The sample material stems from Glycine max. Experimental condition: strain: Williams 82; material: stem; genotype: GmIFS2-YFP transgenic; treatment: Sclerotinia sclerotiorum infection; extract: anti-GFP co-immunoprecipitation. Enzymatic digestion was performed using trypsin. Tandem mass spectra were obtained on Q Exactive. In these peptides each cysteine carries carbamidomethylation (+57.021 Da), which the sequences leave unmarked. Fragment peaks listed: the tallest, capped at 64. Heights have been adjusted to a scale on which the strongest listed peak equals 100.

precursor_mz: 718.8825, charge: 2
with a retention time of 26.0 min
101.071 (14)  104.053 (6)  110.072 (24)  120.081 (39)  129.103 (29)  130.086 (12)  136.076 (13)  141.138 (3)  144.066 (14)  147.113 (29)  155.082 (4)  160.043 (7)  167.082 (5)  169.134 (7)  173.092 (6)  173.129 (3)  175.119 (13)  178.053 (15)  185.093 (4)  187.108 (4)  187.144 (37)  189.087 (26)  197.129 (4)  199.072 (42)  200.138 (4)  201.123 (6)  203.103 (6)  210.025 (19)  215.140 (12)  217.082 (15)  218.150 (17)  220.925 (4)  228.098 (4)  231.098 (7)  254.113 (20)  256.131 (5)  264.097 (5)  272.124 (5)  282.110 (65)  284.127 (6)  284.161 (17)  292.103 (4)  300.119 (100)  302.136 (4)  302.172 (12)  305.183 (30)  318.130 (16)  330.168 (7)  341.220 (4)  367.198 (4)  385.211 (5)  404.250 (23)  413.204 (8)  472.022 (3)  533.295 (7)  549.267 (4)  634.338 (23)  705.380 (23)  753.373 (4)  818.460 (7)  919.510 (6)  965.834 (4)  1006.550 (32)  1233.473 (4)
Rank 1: DTTISTLATEVSAK (99%)
Modified residues: none | Formula: C60H105N15O25 | Explained intensity: 64% | Cleavages seen: 12 of 13 | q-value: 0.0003 | Observed mass: 1435.750 Da | Residues the ladder does not order: D1-T2
Labelled peaks: 147.113 y1; 218.150 y2; 305.183 y3; 404.250 y4; 533.295 y5; 634.338 y6; 705.380 y7; 818.460 y8; 919.510 y9; 1006.550 y10; 217.082 b2; 318.130 b3; 129.103 y1-18; 130.086 y1-17; 200.138 y2-18; 201.123 y2-17; 199.072 b2-18; 300.119 b3-18; 413.204 b4-18; 189.087 a2; 155.082 internal-AT-18; 173.092 internal-AT; 185.093 internal-TT-18; 187.108 internal-VS; 187.144 internal-TI-28; 197.129 internal-TI-18; 203.103 internal-TT; 215.140 internal-TI; 231.098 internal-TE; 284.127 internal-ATE-18; 284.161 internal-TIS-18; 302.136 internal-ATE; 302.172 internal-TIS; 330.168 internal-TEV